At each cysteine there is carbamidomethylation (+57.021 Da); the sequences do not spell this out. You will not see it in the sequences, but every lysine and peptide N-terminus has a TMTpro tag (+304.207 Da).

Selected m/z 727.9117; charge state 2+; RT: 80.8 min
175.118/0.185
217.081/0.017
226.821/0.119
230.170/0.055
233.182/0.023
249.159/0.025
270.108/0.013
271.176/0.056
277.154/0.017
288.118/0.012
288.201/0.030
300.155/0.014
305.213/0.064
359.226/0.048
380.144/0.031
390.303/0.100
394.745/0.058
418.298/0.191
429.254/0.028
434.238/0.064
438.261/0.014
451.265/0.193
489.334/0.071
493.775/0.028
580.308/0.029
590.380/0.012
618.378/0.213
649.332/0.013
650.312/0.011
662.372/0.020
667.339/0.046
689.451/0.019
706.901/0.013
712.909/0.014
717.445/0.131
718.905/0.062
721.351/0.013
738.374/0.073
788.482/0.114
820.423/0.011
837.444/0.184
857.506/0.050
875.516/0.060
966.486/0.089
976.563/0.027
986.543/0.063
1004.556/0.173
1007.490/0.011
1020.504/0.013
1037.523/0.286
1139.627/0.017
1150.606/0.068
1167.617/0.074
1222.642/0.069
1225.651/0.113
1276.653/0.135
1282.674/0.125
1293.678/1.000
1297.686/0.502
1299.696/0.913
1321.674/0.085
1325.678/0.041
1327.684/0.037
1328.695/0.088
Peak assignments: 175.118 (y1+); 288.201 (y2+); 451.265 (y3+); 580.308 (y4+); 667.339 (y5+); 738.374 (y6+); 837.444 (y7+); 966.486 (y8+); 1037.523 (y9+); 418.298 (b1+); 489.334 (b2+); 618.378 (b3+); 717.445 (b4+); 788.482 (b5+); 875.516 (b6+); 1004.556 (b7+); 1167.617 (b8+); 271.176 (y2-NH3+); 434.238 (y3-NH3+); 649.332 (y5-H2O+); 650.312 (y5-NH3+); 721.351 (y6-NH3+); 820.423 (y7-NH3+); 1020.504 (y9-NH3+); 857.506 (b6-H2O+); 986.543 (b7-H2O+); 390.303 (a1+); 590.380 (a3+); 689.451 (a4+); 976.563 (a7+); 1139.627 (a8+); 718.905 (precursor-H2O++); 217.081 (internal-SE); 249.159 (internal-YL-CO); 270.108 (internal-ASE-H2O); 277.154 (internal-YL); 288.118 (internal-ASE); 300.155 (internal-AEV); 380.144 (internal-SEY); 305.213 (whole tag)
Plausible peptides:
1. LAEVASEYLR: high
Mods: only the fixed ones
Chemical formula: C59[13C]7H108N14[15N]2O20
Intensity explained: 44%
Neutral mass: 1453.809 Da
Residues whose order the peaks leave open: none

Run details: The sample was digested using trypsin. The experiment used Orbitrap Fusion Lumos as its mass spectrometer.